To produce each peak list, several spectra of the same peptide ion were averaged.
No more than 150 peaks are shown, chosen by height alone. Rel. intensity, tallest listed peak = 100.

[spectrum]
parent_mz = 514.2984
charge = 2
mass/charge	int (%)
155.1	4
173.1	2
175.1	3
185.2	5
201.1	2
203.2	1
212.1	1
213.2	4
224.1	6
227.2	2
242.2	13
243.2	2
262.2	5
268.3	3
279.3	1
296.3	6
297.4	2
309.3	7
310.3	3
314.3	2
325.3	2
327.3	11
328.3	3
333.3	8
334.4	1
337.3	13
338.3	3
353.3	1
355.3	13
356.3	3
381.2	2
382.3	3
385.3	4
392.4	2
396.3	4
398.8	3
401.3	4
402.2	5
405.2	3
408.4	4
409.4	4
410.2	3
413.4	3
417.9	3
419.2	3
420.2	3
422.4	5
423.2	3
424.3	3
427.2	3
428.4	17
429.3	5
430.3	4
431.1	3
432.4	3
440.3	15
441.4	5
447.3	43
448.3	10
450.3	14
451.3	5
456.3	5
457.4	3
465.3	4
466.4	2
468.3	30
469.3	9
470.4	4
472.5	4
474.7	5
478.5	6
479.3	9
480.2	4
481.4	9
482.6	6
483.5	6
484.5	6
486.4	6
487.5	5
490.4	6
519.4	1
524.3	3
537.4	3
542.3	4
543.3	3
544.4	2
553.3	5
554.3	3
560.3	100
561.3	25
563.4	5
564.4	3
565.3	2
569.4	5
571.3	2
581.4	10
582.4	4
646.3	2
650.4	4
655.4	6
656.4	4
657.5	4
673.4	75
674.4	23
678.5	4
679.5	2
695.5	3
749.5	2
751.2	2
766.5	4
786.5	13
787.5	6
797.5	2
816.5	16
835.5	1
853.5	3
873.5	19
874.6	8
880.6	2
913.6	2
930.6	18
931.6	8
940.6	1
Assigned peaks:
m/z 175.1: y1 +R
m/z 262.2: y2 +S
m/z 333.3: y3 +A
m/z 447.3: y4 +N
m/z 560.3: y5 +I
m/z 673.4: y6 +L
m/z 786.5: y7 +L
m/z 873.5: y8 +S
m/z 930.6: y9 +G
m/z 155.1: b2 +PG
m/z 242.2: b3 +S
m/z 355.3: b4 +L
m/z 468.3: b5 +L
m/z 581.4: b6 +I
m/z 695.5: b7 +N
m/z 766.5: b8 +A
m/z 853.5: b9 +S
m/z 542.3: y5-H2O
m/z 655.4: y6-H2O
m/z 428.4: y8-H2O++
m/z 224.1: b3-H2O
m/z 450.3: b5-H2O
m/z 563.4: b6-H2O
m/z 749.5: b8-NH3
m/z 835.5: b9-H2O
m/z 327.3: a4
m/z 440.3: a5
m/z 337.3: b4-H2O or y6++
m/z 356.3: b4 13C
m/z 448.3: y4 13C
m/z 451.3: b5-H2O 13C
m/z 469.3: b5 13C
m/z 561.3: y5 13C
m/z 582.4: b6 13C
m/z 674.4: y6 13C
m/z 787.5: y7 13C
m/z 874.6: y8 13C
m/z 931.6: y9 13C
Candidate: PGSLLINASR
Estimated confidence: 0.99
Also possible: none found
Modified residues: none
Matched intensity: 64%
Organism: Escherichia coli
Stretches of unproven order: none

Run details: Source organism: Escherichia coli. Ion dissociation was performed by CID. Fragment m/z values are accurate only to about 0.5.